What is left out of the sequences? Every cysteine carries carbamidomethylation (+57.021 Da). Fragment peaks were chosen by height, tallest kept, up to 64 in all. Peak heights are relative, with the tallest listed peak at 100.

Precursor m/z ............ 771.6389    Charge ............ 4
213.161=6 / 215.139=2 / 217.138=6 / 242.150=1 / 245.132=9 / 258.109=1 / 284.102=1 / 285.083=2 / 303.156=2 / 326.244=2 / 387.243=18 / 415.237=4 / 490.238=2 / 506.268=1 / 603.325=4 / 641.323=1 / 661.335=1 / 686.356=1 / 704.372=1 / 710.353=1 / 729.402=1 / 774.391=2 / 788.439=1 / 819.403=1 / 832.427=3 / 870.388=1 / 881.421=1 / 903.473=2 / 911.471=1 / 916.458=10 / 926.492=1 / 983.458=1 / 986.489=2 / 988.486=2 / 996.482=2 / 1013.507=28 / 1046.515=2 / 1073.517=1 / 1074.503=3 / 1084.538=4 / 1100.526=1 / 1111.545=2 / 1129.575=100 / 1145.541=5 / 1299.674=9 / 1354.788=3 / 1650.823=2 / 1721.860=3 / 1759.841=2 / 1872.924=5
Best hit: VIITEAGNQPNSHPIQWNAPPSAHITQY, good
Calculated mass: 3082.5261 Da
Error: +0.1 ppm
Bonds covered: 8 of 27
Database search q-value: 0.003
Protein's organism: Danio rerio
Neutral mass: 3082.526 Da
Peak identities:
661.34	y5+
819.40	y7+
916.46	y8+
1013.51	y9+
1084.54	y10+
213.16	b2+
326.24	b3+
926.49	b9+
506.27	y4-H2O+
996.48	y9-NH3+
258.11	internal EAG
490.24	internal PPSAH
603.33	internal PPSAHI

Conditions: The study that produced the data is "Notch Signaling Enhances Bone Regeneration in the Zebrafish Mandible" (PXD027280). Material from Danio rerio was analysed. The sample: material: regenerating mandible tissue. Proteins were proteolysed with trypsin. Measured on Q Exactive HF. Peaks come from MaxQuant's processed lists, in which most multiply charged fragments are given as 1+.